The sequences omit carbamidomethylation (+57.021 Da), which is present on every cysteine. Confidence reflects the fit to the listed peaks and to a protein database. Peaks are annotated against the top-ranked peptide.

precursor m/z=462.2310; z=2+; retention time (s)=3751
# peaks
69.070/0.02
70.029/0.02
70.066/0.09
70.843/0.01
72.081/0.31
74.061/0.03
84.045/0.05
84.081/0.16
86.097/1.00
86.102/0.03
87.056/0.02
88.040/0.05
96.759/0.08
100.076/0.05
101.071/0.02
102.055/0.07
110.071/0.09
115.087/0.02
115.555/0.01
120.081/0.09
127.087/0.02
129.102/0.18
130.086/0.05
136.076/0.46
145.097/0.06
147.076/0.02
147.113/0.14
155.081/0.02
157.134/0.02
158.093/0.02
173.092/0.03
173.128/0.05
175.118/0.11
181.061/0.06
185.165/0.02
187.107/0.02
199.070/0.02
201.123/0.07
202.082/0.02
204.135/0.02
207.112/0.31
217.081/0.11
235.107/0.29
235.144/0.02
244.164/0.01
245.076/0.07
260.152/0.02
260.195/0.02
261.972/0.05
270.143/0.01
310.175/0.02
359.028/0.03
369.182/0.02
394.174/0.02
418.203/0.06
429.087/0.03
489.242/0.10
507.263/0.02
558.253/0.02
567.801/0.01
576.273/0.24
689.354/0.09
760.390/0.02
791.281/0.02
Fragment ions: 86.097: imm(L/I) | 88.040: imm(D) | 136.076: imm(Y) | 158.093: y1-NH3+ | 173.128: internal IS-CO | 175.118: y1+ | 201.123: internal IS | 207.112: a2+ | 235.107: b2+ | 418.203: y4+ | 489.242: y5+ | 576.273: y6+ | 689.354: y7+ | 760.390: y8+
Hits: {"YAISAAGDR": "very high"}
Calculated monoisotopic mass: 922.4508 Da | Share of listed intensity explained: 55% | Bond coverage: 6 of 8 | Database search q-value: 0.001 | Protein: RNA helicase (TRIADDRAFT_55837, B3RW01) | Position in protein: 463-471 | Measured neutral mass: 922.447 Da | Residues the ladder does not order: A6-D8

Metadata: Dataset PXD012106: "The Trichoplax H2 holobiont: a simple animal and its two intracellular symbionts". Taxon: Trichoplax sp. H2. Experimental condition: material: whole animals. The proteins underwent trypsin digestion. Recorded with HCD fragmentation (instrument: Q Exactive).